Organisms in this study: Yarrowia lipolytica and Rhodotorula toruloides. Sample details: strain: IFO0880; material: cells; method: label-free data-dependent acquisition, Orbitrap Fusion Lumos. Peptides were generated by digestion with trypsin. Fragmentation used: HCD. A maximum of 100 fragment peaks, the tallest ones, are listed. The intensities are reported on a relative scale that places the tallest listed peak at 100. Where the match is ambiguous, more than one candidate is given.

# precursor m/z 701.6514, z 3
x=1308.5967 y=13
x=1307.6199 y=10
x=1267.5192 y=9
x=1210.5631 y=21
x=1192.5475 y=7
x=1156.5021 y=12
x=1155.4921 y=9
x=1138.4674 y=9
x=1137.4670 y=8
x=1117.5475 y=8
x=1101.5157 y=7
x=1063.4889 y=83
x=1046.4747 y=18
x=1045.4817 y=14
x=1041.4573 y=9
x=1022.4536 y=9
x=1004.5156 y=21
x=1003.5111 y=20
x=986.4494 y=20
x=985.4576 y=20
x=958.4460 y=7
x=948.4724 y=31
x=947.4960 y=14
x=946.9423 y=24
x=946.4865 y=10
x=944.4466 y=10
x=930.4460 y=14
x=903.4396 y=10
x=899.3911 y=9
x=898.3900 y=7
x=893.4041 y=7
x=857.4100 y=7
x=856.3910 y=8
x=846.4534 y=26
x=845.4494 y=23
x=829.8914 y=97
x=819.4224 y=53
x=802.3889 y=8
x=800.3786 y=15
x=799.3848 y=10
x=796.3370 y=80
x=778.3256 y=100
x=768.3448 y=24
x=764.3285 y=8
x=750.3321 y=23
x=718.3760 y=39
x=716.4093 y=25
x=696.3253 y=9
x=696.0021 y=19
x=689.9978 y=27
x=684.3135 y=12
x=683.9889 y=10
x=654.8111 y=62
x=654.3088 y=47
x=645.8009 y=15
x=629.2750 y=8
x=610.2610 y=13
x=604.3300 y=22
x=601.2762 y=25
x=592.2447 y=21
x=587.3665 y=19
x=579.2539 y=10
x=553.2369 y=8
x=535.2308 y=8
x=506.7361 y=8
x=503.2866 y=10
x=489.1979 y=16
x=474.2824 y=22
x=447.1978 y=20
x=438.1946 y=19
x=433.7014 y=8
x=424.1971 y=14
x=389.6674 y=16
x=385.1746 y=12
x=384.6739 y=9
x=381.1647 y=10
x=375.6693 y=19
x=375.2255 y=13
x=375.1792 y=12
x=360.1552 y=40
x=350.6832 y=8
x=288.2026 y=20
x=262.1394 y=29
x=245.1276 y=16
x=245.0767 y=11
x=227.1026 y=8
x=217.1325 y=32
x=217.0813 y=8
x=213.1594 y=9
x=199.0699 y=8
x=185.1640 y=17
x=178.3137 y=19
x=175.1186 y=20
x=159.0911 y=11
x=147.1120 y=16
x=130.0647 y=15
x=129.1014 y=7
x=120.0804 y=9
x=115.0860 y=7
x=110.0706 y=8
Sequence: ESAQHGWPFDETNTQIDK
Reliability: near certain, 99%
Modified residues: none | Formula: C91H131N25O33 | Precursor error: -0.8 ppm | Share of listed intensity explained: 58% | Bond coverage: 14 of 17 | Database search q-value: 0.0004 | Protein match: RNB domain-containing protein (FGENESH: predicted gene_3.87, A0A0K3CB78) | Position in protein: 515-532 | Observed mass: 2101.932 Da | Residues the ladder does not order: E1-S2, A3-H5
Peaks accounted for: Imm-H = 110.07 | Imm-F = 120.08 | y1-H2O = 129.10 | y1 = 147.11 | Imm-W = 159.09 | b2-H2O = 199.07 | b2 = 217.08 | internal-PF-CO = 217.13 | internal-DE = 245.08 | internal-PF = 245.13 | y2 = 262.14 | y6-H2O²⁺ = 350.68 | internal-PFD = 360.16 | y3 = 375.23 | internal-HGW = 381.16 | b7-H2O²⁺ = 389.67 | internal-SAQH = 424.20 | b8-H2O²⁺ = 438.19 | b8²⁺ = 447.20 | internal-PFDE = 489.20 | y4 = 503.29 | b5-H2O = 535.23 | b5 = 553.24 | b6-H2O = 592.24 | y5 = 604.33 | b6 = 610.26 | y11-NH3²⁺ = 645.80 | y11²⁺ = 654.31 | y11²⁺ 13C = 654.81 | y6 = 718.38 | a7 = 768.34 | b7-H2O = 778.33 | b7 = 796.34 | y7-NH3 = 802.39 | y7 = 819.42 | b8 = 893.40 | y8-H2O = 930.45 | y8 = 948.47 | b9-H2O = 1022.45 | y9-H2O = 1045.48 | y9-NH3 = 1046.47 | y9 = 1063.49 | b10-H2O = 1137.47 | b10-NH3 = 1138.47 | b10 = 1155.49 | b10 13C = 1156.50 | y10-H2O = 1192.55 | y10 = 1210.56 | b11-NH3 = 1267.52 | y11 = 1307.62